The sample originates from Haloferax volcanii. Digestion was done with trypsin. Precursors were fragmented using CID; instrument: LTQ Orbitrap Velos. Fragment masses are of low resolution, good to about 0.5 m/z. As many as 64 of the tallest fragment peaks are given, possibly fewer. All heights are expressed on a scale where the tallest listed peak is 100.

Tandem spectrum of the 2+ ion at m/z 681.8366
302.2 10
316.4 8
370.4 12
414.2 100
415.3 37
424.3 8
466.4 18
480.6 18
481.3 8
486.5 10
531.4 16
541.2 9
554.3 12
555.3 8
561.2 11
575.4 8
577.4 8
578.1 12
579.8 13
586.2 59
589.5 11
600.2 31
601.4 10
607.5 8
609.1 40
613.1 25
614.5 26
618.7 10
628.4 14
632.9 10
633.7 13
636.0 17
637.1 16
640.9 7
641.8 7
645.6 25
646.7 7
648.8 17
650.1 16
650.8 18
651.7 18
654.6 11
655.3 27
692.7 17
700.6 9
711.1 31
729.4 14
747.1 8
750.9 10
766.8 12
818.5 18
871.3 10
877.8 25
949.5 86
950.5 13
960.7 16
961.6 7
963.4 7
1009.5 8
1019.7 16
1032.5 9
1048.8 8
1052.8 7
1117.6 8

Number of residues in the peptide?
13 residues long.

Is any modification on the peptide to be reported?
No, none.

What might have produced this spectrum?
DVEAAYKGDPAAR
Reliability: secure, 99%

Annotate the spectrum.
y4 (414.2), y6 (586.2), y10 (1019.7), b5 (486.5), b9 (949.5), b11 (1117.6), a3 (316.4), b9 isotope (950.5)